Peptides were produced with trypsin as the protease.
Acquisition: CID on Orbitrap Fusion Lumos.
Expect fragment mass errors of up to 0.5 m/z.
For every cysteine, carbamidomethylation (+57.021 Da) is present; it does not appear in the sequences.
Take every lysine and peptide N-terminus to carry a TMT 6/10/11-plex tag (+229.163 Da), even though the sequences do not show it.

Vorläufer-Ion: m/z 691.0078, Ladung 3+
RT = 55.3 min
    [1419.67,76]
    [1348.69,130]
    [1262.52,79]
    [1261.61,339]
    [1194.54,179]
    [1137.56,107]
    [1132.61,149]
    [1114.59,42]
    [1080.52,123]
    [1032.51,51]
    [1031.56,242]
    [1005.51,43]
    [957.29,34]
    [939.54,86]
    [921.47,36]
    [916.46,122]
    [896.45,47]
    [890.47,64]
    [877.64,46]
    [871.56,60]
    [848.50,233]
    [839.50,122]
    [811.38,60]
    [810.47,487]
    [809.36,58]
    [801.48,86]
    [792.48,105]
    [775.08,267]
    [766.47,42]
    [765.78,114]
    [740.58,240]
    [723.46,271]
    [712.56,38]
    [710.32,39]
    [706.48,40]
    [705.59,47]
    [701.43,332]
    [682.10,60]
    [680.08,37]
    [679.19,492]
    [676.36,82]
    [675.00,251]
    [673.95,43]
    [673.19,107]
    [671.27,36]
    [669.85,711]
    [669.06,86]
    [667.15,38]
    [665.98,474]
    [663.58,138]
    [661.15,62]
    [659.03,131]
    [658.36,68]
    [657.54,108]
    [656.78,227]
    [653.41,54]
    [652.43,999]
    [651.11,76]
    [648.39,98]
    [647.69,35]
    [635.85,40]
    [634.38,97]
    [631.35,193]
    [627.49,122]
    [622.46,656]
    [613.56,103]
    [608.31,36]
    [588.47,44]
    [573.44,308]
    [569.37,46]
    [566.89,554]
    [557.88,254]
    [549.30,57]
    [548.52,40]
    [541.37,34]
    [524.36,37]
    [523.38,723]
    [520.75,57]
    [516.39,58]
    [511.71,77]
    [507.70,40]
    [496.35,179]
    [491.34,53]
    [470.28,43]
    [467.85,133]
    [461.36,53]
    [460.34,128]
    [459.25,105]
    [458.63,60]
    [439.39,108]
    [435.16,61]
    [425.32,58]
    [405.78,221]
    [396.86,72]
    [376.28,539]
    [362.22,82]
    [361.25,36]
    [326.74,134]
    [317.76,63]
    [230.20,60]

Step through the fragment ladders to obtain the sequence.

Precursor m/z 691.0078 at 3+ works out to 2070.002 Da neutral mass.

Here is the y series, read from the C-terminus and starting from water plus a proton (19.018):
y1 376.28: +357.26 = K(+229.16)
y2 523.38: +147.10 = maybe F, or M(+15.99)
y3 652.43: +129.05 = E
y4 723.46: +71.03 = A
y5 810.47: +87.01 = S
y6 939.54: +129.07 = E
From the last y ion to the whole peptide (MH+): 1131.47 = an unassigned stretch

Beginning at a proton (1.007), read the b ions from the N-terminus:
b1 361.25: +360.24 = M with the terminal +229.16
b2 460.34: +99.09 = V
b3 573.44: +113.10 = L/I
b5 801.48: +228.04 = perhaps D + L/I, or E + V, or M + P, or N + N (order unknown)
b6 916.46: +114.98 = D
b7 1031.56: +115.10 = D
b8 1132.61: +101.05 = T
b9 1261.61: +129.00 = E
b10 1348.69: +87.08 = S
b11 1419.67: +70.98 = A
How far from the last b ion to MH+ minus water? 633.33 = an unassigned stretch

From these steps alone: MVL[228.04]DDTESAE[147.10]K. Each L may be isoleucine.

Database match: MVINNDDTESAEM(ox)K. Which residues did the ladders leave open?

NN accounts for the 228.04 gap (calc. 228.086).
M(ox) accounts for the 147.10 gap (calc. 147.035).
Total: 2070.002 Da calculated, 2070.002 Da from the precursor.

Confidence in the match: almost certain
What each peak is: 326.74 (y3 2+), 361.25 (b1), 362.22 (y4 2+), 376.28 (y1), 405.78 (y5 2+), 460.34 (b2), 461.36 (b2 iso1), 470.28 (y6 2+), 516.39 (b7 2+), 520.75 (y7 2+), 523.38 (y2), 524.36 (y2 iso1), 557.88 (b8-H2O 2+), 566.89 (b8 2+), 569.37 (y8-H2O 2+), 573.44 (b3), 622.46 (b9-H2O 2+), 631.35 (b9 2+), 634.38 (y3-H2O), 635.85 (y9 2+), 652.43 (y3), 653.41 (y3 iso1), 665.98 (b10-H2O 2+), 675.00 (b10 2+), 701.43 (b11-H2O 2+), 723.46 (y4), 775.08 (b12 2+), 792.48 (y5-H2O), 801.48 (b5), 810.47 (y5), 811.38 (y5 iso1), 839.50 (b13-H2O 2+), 848.50 (b13 2+), 916.46 (b6), 921.47 (y6-H2O), 939.54 (y6), 1031.56 (b7), 1032.51 (b7 iso1), 1114.59 (b8-H2O), 1132.61 (b8), 1137.56 (y8-H2O), 1261.61 (b9), 1262.52 (b9 iso1), 1348.69 (b10), 1419.67 (b11)